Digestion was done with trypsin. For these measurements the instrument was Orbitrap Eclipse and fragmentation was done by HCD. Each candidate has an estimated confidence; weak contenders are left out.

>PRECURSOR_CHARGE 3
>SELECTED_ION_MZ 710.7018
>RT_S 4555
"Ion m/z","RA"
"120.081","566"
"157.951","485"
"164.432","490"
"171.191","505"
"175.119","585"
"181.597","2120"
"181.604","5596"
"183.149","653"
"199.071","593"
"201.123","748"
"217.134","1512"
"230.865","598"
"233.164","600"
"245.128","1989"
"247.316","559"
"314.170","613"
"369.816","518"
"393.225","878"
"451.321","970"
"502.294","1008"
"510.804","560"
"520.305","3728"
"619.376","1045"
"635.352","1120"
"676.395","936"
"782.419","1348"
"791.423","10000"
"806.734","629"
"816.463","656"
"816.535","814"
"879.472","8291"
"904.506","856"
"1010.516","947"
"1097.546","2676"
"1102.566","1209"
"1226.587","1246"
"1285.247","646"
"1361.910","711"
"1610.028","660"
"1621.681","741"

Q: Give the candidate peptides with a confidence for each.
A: [TMTpro]-GGTVGDIESMPFIEAFR (0.99)

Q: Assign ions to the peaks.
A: y1 +R at 175.119, y3 +AF at 393.225, y5 +IE at 635.352, y6 +F at 782.419, y7 +P at 879.472, y8 +M at 1010.516, y9 +S at 1097.546, y10 +E at 1226.587, b3 +[TMTpro]-GGT at 520.305, b4 +V at 619.376, b5 +G at 676.395, b6 +D at 791.423, b7 +I at 904.506, b3-H2O at 502.294, b9-H2O at 1102.566, TV internal at 201.123, PF-CO internal at 217.134, PF internal at 245.128, IEA internal at 314.170, imm. F at 120.081

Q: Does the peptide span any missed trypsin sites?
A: There are none.